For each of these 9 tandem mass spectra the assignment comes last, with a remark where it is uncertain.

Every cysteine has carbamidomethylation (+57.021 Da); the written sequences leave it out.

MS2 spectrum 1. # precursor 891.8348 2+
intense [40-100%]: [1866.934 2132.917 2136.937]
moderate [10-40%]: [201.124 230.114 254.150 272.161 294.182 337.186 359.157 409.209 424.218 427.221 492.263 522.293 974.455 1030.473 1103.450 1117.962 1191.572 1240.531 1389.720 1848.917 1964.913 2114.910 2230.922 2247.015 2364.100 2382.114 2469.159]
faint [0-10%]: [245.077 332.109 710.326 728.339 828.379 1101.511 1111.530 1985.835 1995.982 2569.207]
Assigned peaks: 230.11: b2; 728.34: y6-98
Candidates:
  TQTGDS(ph)SSISSFS(ph)YR: 0.10
  TQTGDS(ph)SSISS(ph)FSYR: 0.05
  TQT(ph)GDSSSISSFS(ph)YR: 0.05
  TQTGDS(ph)SSIS(ph)SFSYR: 0.05
  something unlisted: 0.75
Precursor neutral mass: 1781.655 Da

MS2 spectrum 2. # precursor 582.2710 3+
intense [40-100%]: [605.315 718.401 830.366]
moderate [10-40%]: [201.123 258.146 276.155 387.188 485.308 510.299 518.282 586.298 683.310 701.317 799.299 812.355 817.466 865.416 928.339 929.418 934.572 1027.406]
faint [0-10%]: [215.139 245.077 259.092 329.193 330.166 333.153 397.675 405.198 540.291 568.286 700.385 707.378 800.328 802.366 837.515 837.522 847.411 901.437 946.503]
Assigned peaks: 718.40: y6; 605.32: y5; 830.37: b8-98; 928.34: b8; 701.32: b7-98; 817.47: y7; 518.28: y4; 276.16: y2; 1027.41: b9; 387.19: y3-18; 799.30: b7; 258.15: y2-18; 201.12: int. LS; 586.30: b6-98; 405.20: y3; 245.08: int. DE; 330.17: int. SLE; 259.09: int. EE; 329.19: b3; 700.39: y6-18; 946.50: y8
Candidates:
  ARTS(ph)STDEVLSLEEK: 0.45
  ARTSS(ph)TDEVLSLEEK: 0.40
  ARTSST(ph)DEVLSLEEK: 0.10
Organism: Homo sapiens
Precursor neutral mass: 1743.791 Da

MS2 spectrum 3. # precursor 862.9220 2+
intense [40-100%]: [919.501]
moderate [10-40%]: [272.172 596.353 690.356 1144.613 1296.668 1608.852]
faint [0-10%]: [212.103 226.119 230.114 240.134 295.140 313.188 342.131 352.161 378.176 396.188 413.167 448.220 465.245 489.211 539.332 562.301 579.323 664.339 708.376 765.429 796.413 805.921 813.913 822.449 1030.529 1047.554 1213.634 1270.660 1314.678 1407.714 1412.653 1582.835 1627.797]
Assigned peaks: 919.50: y9; 1144.61: y11; 596.35: y6; 272.17: y2; 1213.63: y12-98; 822.45: y8; 1314.68: y13-98; 313.19: b3; 539.33: y5; 1047.55: y10; 1030.53: y10-17; 1412.65: y13; 212.10: int. GPG; 708.38: b7-98; 226.12: int. PQ; 579.32: y6-17; 230.11: int. QT
Candidates:
  ALQTS(ph)PQPPEGPGLPR: 0.95
  ALQT(ph)SPQPPEGPGLPR: 0.05
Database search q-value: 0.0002
Organism: Homo sapiens
Precursor neutral mass: 1723.829 Da

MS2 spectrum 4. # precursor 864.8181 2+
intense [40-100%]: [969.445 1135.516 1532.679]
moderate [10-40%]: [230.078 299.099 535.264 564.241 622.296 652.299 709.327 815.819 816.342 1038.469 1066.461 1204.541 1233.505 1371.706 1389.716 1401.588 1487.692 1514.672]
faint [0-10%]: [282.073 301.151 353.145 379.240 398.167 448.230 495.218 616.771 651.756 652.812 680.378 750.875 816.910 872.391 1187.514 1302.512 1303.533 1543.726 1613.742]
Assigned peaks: 969.45: y8; 1135.52: y10-98; 1233.51: y10; 709.33: y6; 1038.47: y9-98; 622.30: y5; 1401.59: y12-98; 230.08: b3; 535.26: y4; 872.39: y7; 398.17: b5-98; 495.22: b6-98; 448.23: y3; 1302.51: y11-98
Candidates:
  GGDVS(ph)PS(ph)PYSSSSWR: 0.99
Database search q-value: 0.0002
Organism: Homo sapiens
Precursor neutral mass: 1727.622 Da

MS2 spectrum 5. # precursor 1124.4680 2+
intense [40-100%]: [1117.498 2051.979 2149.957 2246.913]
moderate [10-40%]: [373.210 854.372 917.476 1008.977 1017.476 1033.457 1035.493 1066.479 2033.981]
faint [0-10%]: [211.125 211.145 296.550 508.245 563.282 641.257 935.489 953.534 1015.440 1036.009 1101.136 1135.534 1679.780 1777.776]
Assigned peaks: 1117.50: b11-98; 1033.46: y9; 854.37: b8; 373.21: y3; 641.26: b6; 935.49: y9-98; 1777.78: b17-98; 1015.44: y9-18
Candidates:
  GHTDTEGRPPS(ph)PPPTST(ph)PEK: 0.40
  GHTDTEGRPPS(ph)PPPTS(ph)TPEK: 0.10
  GHTDTEGRPPS(ph)PPPT(ph)STPEK: 0.10
  something unlisted: 0.40
Precursor neutral mass: 2246.921 Da

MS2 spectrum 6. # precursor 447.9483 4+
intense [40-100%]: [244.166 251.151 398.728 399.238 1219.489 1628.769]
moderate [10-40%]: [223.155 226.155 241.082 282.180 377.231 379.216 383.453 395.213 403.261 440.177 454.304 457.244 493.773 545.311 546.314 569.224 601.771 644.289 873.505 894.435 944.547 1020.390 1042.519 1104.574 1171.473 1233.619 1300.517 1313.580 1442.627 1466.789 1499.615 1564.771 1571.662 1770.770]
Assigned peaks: 244.17: y2; 226.16: y2-18; 454.30: y4; 440.18: b4-18; 1233.62: y11-98; 1571.66: y13-18; 944.55: y9-98; 569.22: b5-18; 1104.57: y10-98; 1442.63: y12-18; 1313.58: y11-18; 601.77: y10^2; 873.51: y8-98; 1042.52: y9
Candidates:
  QAEEECAHRGS(ph)PLPK: 0.90
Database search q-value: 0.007
Organism: Homo sapiens
Precursor neutral mass: 1787.764 Da

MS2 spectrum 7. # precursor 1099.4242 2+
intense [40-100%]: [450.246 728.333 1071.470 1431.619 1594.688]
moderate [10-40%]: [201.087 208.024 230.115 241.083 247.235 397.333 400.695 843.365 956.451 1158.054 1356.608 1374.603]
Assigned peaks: 1431.62: y12-98; 1594.69: y13-98; 728.33: y5; 450.25: y3; 1071.47: y8; 956.45: y7; 843.37: y6; 1374.60: y11-98; 201.09: int. AE; 230.12: b3
Candidates:
  SAAEM(ox)YGS(ph)SFDLDYDFQR: 0.70
  SAAEM(ox)YGSS(ph)FDLDYDFQR: 0.25
Organism: Homo sapiens
Precursor neutral mass: 2196.834 Da

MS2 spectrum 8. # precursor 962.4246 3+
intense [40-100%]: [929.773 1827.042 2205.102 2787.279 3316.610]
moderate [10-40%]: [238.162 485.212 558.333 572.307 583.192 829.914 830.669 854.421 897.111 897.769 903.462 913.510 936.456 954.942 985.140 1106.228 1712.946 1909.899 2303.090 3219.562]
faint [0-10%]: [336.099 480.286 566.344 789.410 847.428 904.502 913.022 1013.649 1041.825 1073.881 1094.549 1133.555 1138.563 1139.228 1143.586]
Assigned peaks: 929.77: prec-98^3; 2205.10: y21-98; 583.19: b5; 2303.09: y21; 485.21: b5-98; 572.31: y10^2; 789.41: y7; 1143.59: y10
Candidates:
  GRS(ph)SDPGPDIGVVEES(ph)PEKGDEISLR: 0.40
  GRSS(ph)DPGPDIGVVEES(ph)PEKGDEISLR: 0.20
  something unlisted: 0.40
Precursor neutral mass: 2884.252 Da

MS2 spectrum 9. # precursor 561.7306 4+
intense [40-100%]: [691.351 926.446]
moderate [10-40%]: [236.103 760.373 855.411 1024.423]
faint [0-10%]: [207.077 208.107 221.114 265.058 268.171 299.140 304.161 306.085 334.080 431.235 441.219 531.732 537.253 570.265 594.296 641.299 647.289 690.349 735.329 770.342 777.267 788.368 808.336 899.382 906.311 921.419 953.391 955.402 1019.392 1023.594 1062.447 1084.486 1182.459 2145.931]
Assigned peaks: 1019.39: b8; 906.31: b7; 441.22: y3; 770.34: y6; 641.30: y5; 921.42: b8-98; 899.38: y7; 570.27: y4; 1182.46: b9; 808.34: b7-98; 1062.45: y8; 777.27: b6; 1084.49: b9-98; 531.73: y8^2; 304.16: y2; 221.11: y3^2
Candidates:
  RDSS(ph)HNELYYEEAEHER: 0.50
  RDS(ph)SHNELYYEEAEHER: 0.45
Organism: Homo sapiens
Precursor neutral mass: 2242.893 Da

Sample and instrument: The biological source of the sample is Homo sapiens. The sample was digested using trypsin. Instrument used: Q Exactive HF-X. Processing: isotope clusters collapsed and converted to charge 1; other peaks left as measured.